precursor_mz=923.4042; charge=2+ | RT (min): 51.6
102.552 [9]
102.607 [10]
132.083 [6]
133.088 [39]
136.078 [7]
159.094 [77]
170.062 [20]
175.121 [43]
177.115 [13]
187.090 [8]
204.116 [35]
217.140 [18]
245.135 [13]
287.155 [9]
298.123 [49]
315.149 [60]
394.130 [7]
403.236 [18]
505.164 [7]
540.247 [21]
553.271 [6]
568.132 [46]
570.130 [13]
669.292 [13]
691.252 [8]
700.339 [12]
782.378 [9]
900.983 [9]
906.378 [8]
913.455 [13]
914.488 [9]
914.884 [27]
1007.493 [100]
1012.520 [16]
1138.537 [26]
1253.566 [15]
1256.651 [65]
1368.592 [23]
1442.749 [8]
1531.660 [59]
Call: WQYDDMPQLESYDR
How sure: confident
Error: +14.2 ppm | Matched intensity: 57% | Bonds covered: 9 of 13 | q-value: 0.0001 | Measured neutral mass: 1844.794 Da
Assignments:
102.552 [9] = n/a
102.607 [10] = n/a
132.083 [6] = n/a
133.088 [39] = n/a
136.078 [7] = immonium Y
159.094 [77] = immonium W
170.062 [20] = n/a
175.121 [43] = y1
177.115 [13] = n/a
187.090 [8] = n/a
204.116 [35] = n/a
217.140 [18] = n/a
245.135 [13] = n/a
287.155 [9] = a2
298.123 [49] = b2-NH3
315.149 [60] = b2
394.130 [7] = YDD internal
403.236 [18] = n/a
505.164 [7] = n/a
540.247 [21] = y4
553.271 [6] = n/a
568.132 [46] = n/a
570.130 [13] = n/a
669.292 [13] = y5
691.252 [8] = n/a
700.339 [12] = n/a
782.378 [9] = y6
900.983 [9] = n/a
906.378 [8] = n/a
913.455 [13] = n/a
914.488 [9] = n/a
914.884 [27] = precursor-NH3 2+
1007.493 [100] = y8
1012.520 [16] = n/a
1138.537 [26] = y9
1253.566 [15] = y10
1256.651 [65] = n/a
1368.592 [23] = y11
1442.749 [8] = n/a
1531.660 [59] = y12

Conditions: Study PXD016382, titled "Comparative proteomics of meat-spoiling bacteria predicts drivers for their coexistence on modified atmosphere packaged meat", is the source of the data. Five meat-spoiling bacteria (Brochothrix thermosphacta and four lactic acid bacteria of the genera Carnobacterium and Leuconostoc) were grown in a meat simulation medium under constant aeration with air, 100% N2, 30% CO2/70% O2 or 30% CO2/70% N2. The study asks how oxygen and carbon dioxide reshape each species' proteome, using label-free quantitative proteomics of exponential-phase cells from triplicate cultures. Recorded for this sample: material: bacterial cells; medium: meat simulation medium; time: exponential growth phase. Proteolysis: trypsin. Acquired on Q Exactive HF-X with HCD.